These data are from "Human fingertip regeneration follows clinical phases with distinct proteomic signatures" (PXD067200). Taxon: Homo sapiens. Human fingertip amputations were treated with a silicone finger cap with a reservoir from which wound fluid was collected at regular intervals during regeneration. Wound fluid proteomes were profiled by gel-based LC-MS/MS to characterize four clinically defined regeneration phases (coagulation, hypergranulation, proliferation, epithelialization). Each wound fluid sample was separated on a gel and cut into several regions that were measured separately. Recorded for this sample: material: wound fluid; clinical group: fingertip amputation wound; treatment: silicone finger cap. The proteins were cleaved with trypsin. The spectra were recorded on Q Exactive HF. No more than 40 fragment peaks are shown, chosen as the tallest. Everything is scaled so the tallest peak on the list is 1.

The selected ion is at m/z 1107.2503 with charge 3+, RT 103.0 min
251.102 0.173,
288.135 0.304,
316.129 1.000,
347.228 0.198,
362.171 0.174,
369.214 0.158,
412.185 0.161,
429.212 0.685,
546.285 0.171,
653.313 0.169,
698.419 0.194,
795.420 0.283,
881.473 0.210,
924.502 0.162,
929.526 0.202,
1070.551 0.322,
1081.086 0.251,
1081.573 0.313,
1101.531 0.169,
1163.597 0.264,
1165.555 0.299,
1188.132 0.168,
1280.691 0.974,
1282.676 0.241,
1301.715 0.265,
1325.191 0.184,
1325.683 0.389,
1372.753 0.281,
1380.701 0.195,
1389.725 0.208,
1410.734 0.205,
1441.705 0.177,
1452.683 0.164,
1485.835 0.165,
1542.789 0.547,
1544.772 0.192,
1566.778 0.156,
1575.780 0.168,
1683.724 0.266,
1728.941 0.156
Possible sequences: {"WELLQQM(+15.99)NVGTRPIN(+0.98)LEPIFQGYIDSLK": "30%", "WELLQQM(+15.99)N(+0.98)VGTRPINLEPIFQGYIDSLK": "25%", "WELLQQM(+15.99)NVGTRPINLEPIFQGYIDSLK selected as M+1": "25%", "something unlisted": "20%"}
Neutral mass: 3318.729 Da
Annotated peaks, assuming the first:
- 347.228: y_3+
- 795.420: y_7+
- 1070.551: y_9+
- 1280.691: y_11+
- 924.502: y_16++
- 1081.573: y_19++
- 1188.132: y_21++
- 1325.683: y_23++
- 1389.725: y_24++
- 316.129: b_2+
- 429.212: b_3+
- 1380.701: y_24-H2O++
- 1282.676: b_22-H2O++
- 288.135: a_2+